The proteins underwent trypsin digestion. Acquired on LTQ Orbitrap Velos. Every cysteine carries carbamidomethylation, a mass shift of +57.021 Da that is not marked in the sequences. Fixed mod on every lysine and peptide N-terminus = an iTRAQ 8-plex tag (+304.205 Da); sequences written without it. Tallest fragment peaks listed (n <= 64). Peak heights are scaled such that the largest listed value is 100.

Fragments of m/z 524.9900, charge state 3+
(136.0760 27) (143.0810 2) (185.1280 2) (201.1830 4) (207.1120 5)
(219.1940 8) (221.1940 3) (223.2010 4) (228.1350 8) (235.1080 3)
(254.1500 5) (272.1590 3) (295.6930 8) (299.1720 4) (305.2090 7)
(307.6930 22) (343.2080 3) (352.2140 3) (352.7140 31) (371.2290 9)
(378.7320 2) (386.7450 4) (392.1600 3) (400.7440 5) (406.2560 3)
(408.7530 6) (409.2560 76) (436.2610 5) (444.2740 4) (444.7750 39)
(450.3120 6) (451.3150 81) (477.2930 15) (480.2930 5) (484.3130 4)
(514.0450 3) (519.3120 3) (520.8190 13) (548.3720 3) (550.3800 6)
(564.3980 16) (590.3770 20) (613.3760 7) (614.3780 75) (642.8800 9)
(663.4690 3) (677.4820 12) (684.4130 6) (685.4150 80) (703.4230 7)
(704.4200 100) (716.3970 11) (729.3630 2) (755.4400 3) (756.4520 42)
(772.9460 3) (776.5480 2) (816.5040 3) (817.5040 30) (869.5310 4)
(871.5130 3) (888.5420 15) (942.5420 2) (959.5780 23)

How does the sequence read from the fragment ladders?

Converting the precursor at m/z 524.9900 (3+) to neutral mass gives 1571.948 Da.

y series from the C-terminal end, starting value H2O + H+ (19.018):
y1 451.3150: +432.2972 = K(+304.21)
y2 614.3780: +163.0630 = Y
y3 685.4150: +71.0370 = A
y4 756.4520: +71.0370 = A
y5 869.5310: +113.0790 = L/I
Step from the final y ion to the whole peptide (MH+): 703.42 = a gap of unknown composition

Take a proton (1.007) as the start and read the b series from the N-terminus:
b1 406.2560: +405.2487 = T with the terminal +304.21
b2 477.2930: +71.0370 = A
b3 590.3770: +113.0840 = L/I
b4 704.4200: +114.0430 = N
b5 817.5040: +113.0840 = L/I
b6 888.5420: +71.0380 = A
b7 959.5780: +71.0360 = A
End of the b ladder to MH+ - H2O: 595.37 = a gap, perhaps K(+304.21) + Y

Sequence matched: TALNLAAYK (theoretical mass 1571.950 Da). The ladders do not distinguish L from I.

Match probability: 99%
Marked peaks:
  136.08 Imm-Y
  143.08 internal AA
  185.13 internal AL
  207.11 internal AY-28
  228.14 internal LN
  235.11 internal AY
  299.17 internal ALN
  305.21 intact tag
  307.69 y2^2
  343.21 y3^2
  378.73 y4^2
  406.26 b1
  451.32 y1
  477.29 b2
  519.31 prec-17^3
  590.38 b3
  614.38 y2
  685.42 y3
  704.42 b4
  756.45 y4
  817.50 b5
  869.53 y5
  871.51 b6-17
  888.54 b6
  942.54 b7-17
  959.58 b7